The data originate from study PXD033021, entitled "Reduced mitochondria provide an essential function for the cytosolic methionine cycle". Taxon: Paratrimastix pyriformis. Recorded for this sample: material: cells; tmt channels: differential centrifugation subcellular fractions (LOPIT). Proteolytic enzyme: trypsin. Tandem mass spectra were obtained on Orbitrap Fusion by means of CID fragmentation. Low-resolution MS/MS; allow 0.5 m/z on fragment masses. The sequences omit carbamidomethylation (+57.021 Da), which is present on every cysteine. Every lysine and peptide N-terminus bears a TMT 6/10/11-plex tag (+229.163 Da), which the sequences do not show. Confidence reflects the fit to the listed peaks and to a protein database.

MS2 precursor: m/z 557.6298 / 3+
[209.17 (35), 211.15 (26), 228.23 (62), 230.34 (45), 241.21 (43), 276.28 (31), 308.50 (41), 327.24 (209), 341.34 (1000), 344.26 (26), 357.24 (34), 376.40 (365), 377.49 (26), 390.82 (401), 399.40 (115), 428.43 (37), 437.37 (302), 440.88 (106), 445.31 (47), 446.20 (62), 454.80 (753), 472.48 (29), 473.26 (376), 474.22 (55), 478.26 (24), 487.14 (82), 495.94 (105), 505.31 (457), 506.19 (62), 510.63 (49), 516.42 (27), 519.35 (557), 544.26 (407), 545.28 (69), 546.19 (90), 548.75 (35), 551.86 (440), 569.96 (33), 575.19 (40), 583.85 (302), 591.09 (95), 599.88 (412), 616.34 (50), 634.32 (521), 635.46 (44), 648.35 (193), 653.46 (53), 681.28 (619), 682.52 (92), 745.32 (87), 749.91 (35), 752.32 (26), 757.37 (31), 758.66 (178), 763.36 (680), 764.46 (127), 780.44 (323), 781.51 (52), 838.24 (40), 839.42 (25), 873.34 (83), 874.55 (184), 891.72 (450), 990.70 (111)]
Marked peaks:
376.40 y1
505.31 y2
634.32 y3
763.36 y4
495.94 y6++
599.88 y8++
344.26 b1
473.26 b2
544.26 b3
681.28 b4
341.34 b4++
780.44 b5
390.82 b5++
454.80 b6++
519.35 b7++
583.85 b8++
648.35 b9++
616.34 y3-H2O
745.32 y4-H2O
445.31 a2
551.86 p-H2O+++
377.49 y1 M+1
474.22 b2 M+1
506.19 y2 M+1
545.28 b3 M+1
635.46 y3 M+1
764.46 y4 M+1
781.51 b5 M+1
Candidate sequences:
1. NEAHVQEEEK (confidence 99%)
Monoisotopic mass: 1669.8677 Da
Error: -0.1 ppm
Matched intensity: 74%
Backbone bonds with an ion: 9 of 9
Protein's organism: Paratrimastix pyriformis
Measured neutral mass: 1669.868 Da
Stretches of unproven order: none